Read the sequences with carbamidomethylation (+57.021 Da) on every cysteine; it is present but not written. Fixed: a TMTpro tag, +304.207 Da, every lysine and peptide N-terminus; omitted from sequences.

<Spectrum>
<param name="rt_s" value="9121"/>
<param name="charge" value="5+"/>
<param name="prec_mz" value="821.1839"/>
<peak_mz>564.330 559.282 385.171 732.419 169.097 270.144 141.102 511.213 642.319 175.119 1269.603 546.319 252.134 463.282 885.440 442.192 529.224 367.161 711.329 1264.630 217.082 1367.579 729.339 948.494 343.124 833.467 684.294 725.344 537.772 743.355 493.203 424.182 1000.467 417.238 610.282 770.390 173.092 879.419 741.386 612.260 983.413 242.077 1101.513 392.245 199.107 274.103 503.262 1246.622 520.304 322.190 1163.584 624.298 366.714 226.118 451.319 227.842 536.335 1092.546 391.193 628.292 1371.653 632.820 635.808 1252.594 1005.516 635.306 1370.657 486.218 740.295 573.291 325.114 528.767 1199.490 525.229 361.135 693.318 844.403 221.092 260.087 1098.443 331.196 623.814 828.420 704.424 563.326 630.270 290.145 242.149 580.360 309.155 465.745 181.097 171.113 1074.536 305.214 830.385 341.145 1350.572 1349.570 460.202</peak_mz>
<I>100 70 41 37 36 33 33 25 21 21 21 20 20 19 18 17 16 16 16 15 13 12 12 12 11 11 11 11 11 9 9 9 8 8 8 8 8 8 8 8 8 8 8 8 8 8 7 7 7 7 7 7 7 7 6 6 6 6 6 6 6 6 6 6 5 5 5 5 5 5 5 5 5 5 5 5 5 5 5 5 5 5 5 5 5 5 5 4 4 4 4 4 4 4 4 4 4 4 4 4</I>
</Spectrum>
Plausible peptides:
  SATPATDGSATPATDGSVTPATDGSITPATDGSVT[Phospho]PATDR	99%
Modifications: phosphorylation on T35
Molecular formula: C159[13C]7H271N44[15N]2O72P
Calculated monoisotopic mass: 4100.8872 Da
Precursor error: -1.0 ppm
Explained intensity: 71%
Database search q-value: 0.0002
Protein: CaM kinase-like vesicle-associated protein (CAMKV, Q8NCB2)
Position in protein: 385-424
Protein's organism: Homo sapiens
Neutral mass: 4100.883 Da
Residues the ladder does not order: P4-A5, P12-T27, P28-A29, G32-V34, P36-A37
Labelled peaks: 141.102: PA-CO internal; 169.097: PA internal; 171.113: TP-CO internal; 173.092: AT internal; 175.119: y1; 181.097: TP-H2O internal; 199.107: TP internal; 217.082: TD internal; 242.077: DGS-H2O internal; 252.134: ATP-H2O internal; 260.087: DGS internal; 270.144: ATP internal; 274.103: TDG internal; 290.145: y2; 305.214: cleaved tag; 361.135: TDGS internal; 385.171: PATD internal; 391.193: y3; 392.245: b1; 442.192: PATDG internal; 463.282: b2; 529.224: PATDGS internal; 536.335: a3; 546.319: b3-H2O; 559.282: y5; 564.330: b3; 635.306: y13-H3PO4++; 635.808: y13-H3PO4++ 13C; 642.319: y6-H3PO4; 684.294: y13++; 704.424: a5; 732.419: b5; 740.295: y6; 741.386: y7-H3PO4; 828.420: y8-H3PO4; 833.467: b6; 885.440: y9-H3PO4; 948.494: b7; 983.413: y9; 1000.467: y10-H3PO4; 1005.516: b8; 1074.536: b9-H2O; 1092.546: b9; 1098.443: y10; 1101.513: y11-H3PO4; 1163.584: b10; 1199.490: y11; 1246.622: b11-H2O; 1264.630: b11; 1269.603: y13-H3PO4; 1349.570: y13-H2O; 1350.572: y13-H2O 13C; 1367.579: y13; 1370.657: y14-H3PO4; 1371.653: y14-H3PO4 13C

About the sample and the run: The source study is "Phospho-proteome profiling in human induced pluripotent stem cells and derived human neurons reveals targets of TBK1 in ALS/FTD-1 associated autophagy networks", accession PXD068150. Sample: Homo sapiens. Experimental condition: method: TMTpro 18-plex, Orbitrap HCD MS2. Digest: trypsin. Fragmentation technique: HCD.